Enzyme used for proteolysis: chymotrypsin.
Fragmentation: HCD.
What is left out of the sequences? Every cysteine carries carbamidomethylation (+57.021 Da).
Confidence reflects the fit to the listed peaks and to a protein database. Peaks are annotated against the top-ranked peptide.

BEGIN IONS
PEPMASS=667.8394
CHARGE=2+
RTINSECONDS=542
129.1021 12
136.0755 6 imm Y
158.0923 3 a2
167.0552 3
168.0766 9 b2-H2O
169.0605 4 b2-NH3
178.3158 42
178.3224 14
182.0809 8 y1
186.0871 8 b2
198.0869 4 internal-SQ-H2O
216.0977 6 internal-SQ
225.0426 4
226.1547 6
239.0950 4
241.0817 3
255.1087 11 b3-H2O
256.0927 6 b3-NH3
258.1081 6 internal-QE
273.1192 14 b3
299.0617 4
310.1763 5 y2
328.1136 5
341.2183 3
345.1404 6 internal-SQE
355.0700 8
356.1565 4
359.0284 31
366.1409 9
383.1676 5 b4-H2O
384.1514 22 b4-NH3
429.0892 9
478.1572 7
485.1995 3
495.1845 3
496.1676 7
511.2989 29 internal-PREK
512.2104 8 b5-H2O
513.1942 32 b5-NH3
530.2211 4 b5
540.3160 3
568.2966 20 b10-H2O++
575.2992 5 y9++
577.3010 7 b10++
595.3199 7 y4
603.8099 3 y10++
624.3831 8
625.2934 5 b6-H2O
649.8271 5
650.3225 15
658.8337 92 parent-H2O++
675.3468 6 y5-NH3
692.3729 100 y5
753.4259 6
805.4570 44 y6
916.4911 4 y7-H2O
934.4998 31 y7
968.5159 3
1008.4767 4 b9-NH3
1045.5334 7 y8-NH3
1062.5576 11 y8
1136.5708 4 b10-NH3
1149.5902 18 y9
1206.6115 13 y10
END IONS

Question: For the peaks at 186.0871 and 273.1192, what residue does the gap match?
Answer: Gap: 87.0321 | Match: serine (S) | Residue mass: 87.0320

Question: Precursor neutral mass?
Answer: 1333.664 Da = 2 × (m/z − 1.00728).

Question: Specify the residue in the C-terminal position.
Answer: Y, tyrosine.

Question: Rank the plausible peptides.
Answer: QGSQELPREKY
Conf.: 99%